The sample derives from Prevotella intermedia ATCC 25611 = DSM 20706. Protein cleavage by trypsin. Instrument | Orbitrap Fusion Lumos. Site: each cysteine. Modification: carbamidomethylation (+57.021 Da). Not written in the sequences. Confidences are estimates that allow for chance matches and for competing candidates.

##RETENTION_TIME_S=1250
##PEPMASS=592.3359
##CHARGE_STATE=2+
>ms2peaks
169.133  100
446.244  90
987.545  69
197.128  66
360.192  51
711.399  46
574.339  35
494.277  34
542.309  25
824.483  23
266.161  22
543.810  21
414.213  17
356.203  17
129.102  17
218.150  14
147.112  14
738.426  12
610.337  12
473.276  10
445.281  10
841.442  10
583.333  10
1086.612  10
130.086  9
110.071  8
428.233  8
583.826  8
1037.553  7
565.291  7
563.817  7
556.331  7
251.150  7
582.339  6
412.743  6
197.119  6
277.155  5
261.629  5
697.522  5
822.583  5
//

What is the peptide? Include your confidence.
PVYLHKPMAK, probability 99%

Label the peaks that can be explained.
110.071 (imm. H), 129.102 (y1-H2O), 130.086 (y1-NH3), 147.112 (y1), 169.133 (a2), 197.128 (b2), 218.150 (y2), 251.150 (internal LH), 266.161 (internal HK), 277.155 (internal YL), 356.203 (y6²⁺), 360.192 (b3), 412.743 (y7²⁺), 414.213 (internal YLH), 428.233 (y4-H2O), 445.281 (a4), 446.244 (y4), 473.276 (b4), 494.277 (y8²⁺), 542.309 (internal YLHK), 543.810 (y9²⁺), 574.339 (y5), 582.339 (a5), 583.333 (precursor-H2O²⁺), 583.826 (precursor-NH3²⁺), 610.337 (b5), 711.399 (y6), 738.426 (b6), 824.483 (y7), 987.545 (y8), 1037.553 (b9), 1086.612 (y9)

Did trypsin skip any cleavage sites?
Missed sites: 0.

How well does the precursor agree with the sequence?
Calculated m/z 592.3364 implies an error of -0.9 ppm.

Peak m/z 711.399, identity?
That peak, m/z 711.399, is y6: the last 6 residues (HKPMAK), charge 1+.

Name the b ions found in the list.
b2, b3, b4, b5, b6 and b9.